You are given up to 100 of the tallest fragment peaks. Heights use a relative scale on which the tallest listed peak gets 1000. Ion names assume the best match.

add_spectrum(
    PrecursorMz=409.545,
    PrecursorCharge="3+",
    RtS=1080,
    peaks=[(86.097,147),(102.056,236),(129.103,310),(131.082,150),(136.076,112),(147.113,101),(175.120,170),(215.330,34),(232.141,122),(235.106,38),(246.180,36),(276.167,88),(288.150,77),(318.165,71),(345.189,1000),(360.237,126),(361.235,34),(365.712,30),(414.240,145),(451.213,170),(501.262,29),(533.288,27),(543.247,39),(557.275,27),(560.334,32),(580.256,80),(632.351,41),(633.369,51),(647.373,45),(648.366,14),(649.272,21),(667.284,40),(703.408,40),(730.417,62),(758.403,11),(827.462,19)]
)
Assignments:
102.06 → E immonium
129.10 → y1-H2O
136.08 → Y immonium
147.11 → y1
246.18 → y2
288.15 → b2
451.21 → b3
560.33 → y5
580.26 → b4
647.37 → y6
649.27 → b5-H2O
667.28 → b5
758.40 → y7-H2O
Peptide call: RMYESEGKVK
Reliability: 0.99
Modifications: none
Formula: C52H87N15O17S
Monoisotopic mass: 1225.6125 Da
Intensity explained: 34%
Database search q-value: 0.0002
Protein's organism: Mus musculus
Order not shown by the fragments: R1-M2, E6-K8

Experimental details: Sample source (organism): Mus musculus. Sample conditions: material: nuclear extract; extract: GFP-trap immunoprecipitate. Digestion of the proteins employed trypsin. Precursors were fragmented using HCD; instrument: Q Exactive HF-X.